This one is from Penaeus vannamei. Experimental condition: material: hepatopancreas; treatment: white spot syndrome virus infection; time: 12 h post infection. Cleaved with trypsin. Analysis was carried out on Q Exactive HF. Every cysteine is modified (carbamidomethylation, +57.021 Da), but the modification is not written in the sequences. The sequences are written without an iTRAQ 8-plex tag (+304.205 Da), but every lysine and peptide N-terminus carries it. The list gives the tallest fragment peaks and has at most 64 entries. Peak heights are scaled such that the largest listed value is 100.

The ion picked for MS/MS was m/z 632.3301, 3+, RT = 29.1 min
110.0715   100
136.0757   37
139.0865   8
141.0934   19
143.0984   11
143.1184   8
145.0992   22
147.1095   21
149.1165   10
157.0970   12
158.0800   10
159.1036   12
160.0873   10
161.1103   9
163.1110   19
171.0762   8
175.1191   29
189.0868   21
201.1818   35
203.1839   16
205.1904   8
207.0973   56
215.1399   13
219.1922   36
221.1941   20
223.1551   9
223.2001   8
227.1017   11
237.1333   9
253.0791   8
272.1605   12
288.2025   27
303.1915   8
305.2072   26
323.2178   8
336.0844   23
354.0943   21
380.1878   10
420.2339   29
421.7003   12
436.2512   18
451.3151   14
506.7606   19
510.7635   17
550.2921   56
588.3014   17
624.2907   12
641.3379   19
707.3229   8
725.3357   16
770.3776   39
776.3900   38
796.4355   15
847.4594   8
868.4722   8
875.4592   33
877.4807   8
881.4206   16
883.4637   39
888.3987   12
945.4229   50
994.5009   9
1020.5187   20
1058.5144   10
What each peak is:
175.1191 → y1
288.2025 → y2
641.3379 → y5
770.3776 → y6
883.4637 → y7
1020.5187 → y8
510.7635 → y8^2+
436.2512 → b1
550.2921 → b2
776.3900 → b4
875.4592 → b5
506.7606 → b6^2+
994.5009 → b6-H2O
847.4594 → a5
110.0715 → H immonium
Top hit: MNPEVHIESHELR
Posterior probability: 0.99
Other possibilities: none close
Modifications: only the fixed ones
Precursor mass error: +0.6 ppm
Explained intensity: 37%
Bond coverage: 9 of 12
Protein: E1 ubiquitin-activating enzyme (C7M84_001539, A0A3R7QI84)
Taxon: Penaeus vannamei
Precursor neutral mass: 1893.968 Da
Order taken from the database: P3-E4, S9-E11